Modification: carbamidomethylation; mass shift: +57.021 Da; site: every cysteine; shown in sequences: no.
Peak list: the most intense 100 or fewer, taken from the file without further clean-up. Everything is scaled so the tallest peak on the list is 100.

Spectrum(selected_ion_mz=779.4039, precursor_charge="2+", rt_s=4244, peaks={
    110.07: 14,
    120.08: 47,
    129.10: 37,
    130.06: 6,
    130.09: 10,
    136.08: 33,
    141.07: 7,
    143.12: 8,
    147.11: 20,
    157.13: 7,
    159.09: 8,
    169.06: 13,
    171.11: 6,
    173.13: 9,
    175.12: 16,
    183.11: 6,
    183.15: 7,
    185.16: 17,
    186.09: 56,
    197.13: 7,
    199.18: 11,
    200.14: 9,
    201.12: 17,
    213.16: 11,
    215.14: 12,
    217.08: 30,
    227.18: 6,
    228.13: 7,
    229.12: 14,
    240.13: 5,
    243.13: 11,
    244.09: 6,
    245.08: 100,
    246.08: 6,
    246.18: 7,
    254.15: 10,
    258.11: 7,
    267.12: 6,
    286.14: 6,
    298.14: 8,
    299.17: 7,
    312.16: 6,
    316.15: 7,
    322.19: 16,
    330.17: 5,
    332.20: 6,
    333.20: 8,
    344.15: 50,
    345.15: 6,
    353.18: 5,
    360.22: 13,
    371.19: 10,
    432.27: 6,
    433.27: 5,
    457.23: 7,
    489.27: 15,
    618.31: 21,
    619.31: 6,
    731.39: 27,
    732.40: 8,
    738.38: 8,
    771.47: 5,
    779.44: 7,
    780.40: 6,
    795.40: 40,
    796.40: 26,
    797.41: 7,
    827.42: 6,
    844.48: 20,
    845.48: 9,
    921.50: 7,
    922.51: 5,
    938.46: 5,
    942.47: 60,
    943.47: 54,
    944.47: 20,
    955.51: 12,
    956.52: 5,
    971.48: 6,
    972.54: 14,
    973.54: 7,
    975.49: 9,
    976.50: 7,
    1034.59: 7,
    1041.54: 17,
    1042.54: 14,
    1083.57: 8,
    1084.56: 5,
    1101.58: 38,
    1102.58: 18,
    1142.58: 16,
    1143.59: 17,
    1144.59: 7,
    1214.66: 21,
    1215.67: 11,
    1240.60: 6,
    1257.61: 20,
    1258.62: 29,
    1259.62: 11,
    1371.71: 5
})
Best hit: DEVIEQLLEENVK
Chance of being right: 0.99
Modifications: none; Molecular formula: C67H112N16O26; Explained intensity: 39%; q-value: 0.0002; Order taken from the database: D1-E2
Peaks accounted for: {"129.10": "y1-H2O", "130.09": "y1-NH3", "147.11": "y1", "217.08": "a2", "245.08": "b2", "246.08": "b2 iso1", "246.18": "y2", "316.15": "a3", "344.15": "b3", "345.15": "b3 iso1", "353.18": "internal IEQ-H2O", "360.22": "y3", "371.19": "internal IEQ", "457.23": "b4", "489.27": "y4", "618.31": "y5", "619.31": "y5 iso1", "731.39": "y6", "732.40": "y6 iso1", "827.42": "b7", "844.48": "y7", "845.48": "y7 iso1", "955.51": "y8-NH3", "956.52": "y8-NH3 iso1", "972.54": "y8", "973.54": "y8 iso1", "1083.57": "y9-H2O", "1084.56": "y9-H2O iso1", "1101.58": "y9", "1102.58": "y9 iso1", "1214.66": "y10", "1215.67": "y10 iso1"}

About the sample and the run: Proteins were digested with trypsin. Fragmentation by HCD; spectra measured on Orbitrap Exploris 480.